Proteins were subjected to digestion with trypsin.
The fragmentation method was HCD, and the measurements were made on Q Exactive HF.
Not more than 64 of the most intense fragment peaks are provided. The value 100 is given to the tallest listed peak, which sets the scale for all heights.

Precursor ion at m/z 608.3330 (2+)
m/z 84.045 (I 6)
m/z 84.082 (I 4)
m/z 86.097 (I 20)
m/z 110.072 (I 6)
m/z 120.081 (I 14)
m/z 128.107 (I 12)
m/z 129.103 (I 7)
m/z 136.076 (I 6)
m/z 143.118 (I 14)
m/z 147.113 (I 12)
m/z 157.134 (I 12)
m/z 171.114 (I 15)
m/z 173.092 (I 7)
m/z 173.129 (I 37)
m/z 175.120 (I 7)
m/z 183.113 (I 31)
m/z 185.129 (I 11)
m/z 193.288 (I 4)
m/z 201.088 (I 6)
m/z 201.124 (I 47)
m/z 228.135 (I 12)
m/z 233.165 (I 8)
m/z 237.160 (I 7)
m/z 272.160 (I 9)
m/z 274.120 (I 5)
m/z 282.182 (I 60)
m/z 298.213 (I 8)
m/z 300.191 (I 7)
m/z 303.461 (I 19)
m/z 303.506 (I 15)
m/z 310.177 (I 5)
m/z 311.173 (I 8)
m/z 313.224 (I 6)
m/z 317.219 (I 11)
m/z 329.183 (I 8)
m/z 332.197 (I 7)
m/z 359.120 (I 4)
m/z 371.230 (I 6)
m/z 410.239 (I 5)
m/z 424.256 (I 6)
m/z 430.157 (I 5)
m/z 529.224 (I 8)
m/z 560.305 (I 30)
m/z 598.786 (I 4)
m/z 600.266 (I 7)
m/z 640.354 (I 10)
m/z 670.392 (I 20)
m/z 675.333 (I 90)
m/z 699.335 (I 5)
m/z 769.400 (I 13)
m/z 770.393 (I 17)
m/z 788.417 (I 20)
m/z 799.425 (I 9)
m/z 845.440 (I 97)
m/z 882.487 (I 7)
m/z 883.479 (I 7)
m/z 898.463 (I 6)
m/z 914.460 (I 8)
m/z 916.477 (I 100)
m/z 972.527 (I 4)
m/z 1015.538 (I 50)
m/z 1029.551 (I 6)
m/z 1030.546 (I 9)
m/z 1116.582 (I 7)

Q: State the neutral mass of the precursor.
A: With 1.00728 as the proton mass, (m/z − 1.00728) × 2 = 1214.651 Da.

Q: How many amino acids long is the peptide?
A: Its length is 13 residues.

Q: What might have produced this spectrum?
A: VTVAGLN(+0.98)GGEAVK, probability 0.99

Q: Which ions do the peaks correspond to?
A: 84.045 (Imm-E-H2O), 84.082 (Imm-K-NH3), 86.097 (Imm-L/I), 129.103 (y1-H2O), 143.118 (int(VA-CO)), 147.113 (y1), 171.114 (int(VA)), 173.092 (int(EA-CO)), 173.129 (a2), 183.113 (b2-H2O), 201.088 (int(EA)), 201.124 (b2), 228.135 (int(VAG)), 272.160 (int(TVA)), 282.182 (b3-H2O), 300.191 (b3), 317.219 (y3), 329.183 (int(TVAG)), 359.120 (int(N(+0.98)GGE)), 371.230 (b4), 410.239 (b5-H2O), 560.305 (y6), 675.333 (y7), 788.417 (y8), 845.440 (y9), 898.463 (y10-H2O), 916.477 (y10), 1015.538 (y11), 1116.582 (y12)

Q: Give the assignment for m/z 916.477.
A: Ion y10 is the peak at m/z 916.477: the last 10 residues (AGLNGGEAVK), charge 1+.

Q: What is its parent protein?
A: Protein dj-1beta (dj-1beta, Q9VA37), residues 32 to 44.